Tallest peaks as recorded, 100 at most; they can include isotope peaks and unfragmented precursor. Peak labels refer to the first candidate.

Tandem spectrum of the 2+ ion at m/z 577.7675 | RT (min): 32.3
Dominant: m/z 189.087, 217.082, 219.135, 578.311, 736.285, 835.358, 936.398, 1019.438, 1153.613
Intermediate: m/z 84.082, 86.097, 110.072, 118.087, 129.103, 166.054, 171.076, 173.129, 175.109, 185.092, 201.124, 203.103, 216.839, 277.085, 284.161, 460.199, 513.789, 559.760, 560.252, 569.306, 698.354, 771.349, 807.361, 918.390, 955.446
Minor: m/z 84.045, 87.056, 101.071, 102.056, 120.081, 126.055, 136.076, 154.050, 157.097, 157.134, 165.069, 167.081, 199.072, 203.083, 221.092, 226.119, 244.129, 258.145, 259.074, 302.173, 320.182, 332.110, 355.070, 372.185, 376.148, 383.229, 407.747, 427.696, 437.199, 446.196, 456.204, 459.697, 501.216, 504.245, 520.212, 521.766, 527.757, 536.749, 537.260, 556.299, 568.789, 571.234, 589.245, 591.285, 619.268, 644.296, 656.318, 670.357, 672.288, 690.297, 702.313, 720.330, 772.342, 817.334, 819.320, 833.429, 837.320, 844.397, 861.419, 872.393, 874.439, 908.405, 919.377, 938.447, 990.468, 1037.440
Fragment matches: 118.087 y_1 +V, 219.135 y_2 +T, 320.182 y_3 +T, 938.447 y_8, 217.082 b_2 +SE, 332.110 b_3 +D, 460.199 b_4 +K, 589.245 b_5 +E, 736.285 b_6 +M[+15.9949], 835.358 b_7 +V, 936.398 b_8 +T, 1037.440 b_9 +T, 201.124 y_2-H2O, 302.173 y_3-H2O, 199.072 b_2-H2O, 571.234 b_5-H2O, 672.288 b_6-CH4SO, 771.349 b_7-CH4SO, 817.334 b_7-H2O, 918.390 b_8-H2O, 919.377 b_8-NH3, 459.697 b_8-H2O(2+), 1019.438 b_9-H2O, 189.087 a_2, 807.361 a_7, 908.405 a_8, 175.109 internal TT-CO, 185.092 internal TT-H2O, 203.103 internal TT, 244.129 internal DK, 258.145 internal KE, 259.074 internal EM[+15.9949]-H2O, 277.085 internal EM[+15.9949], 520.212 internal DKEM[+15.9949], 84.045 imm E-H2O, 84.082 imm K-NH3, 102.056 imm E
Sequence: SEDKEM[+15.9949]VTTV
Confidence in the match: 0.99
Other possibilities: none found
Formula: C46H79N11O21S
Calculated mass: 1153.5173 Da
Explained intensity: 55%
Backbone bonds with an ion: 8 of 9
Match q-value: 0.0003
Taxon: Homo sapiens
Measured neutral mass: 1153.520 Da

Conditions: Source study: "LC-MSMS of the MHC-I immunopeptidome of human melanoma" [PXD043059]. Sample: Homo sapiens. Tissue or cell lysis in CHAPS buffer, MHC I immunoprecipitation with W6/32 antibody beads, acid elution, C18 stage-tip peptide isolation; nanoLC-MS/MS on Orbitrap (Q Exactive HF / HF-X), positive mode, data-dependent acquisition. Sample conditions: extract: MHC class I immunoprecipitated peptides. The peptides were not produced by a protease digestion step.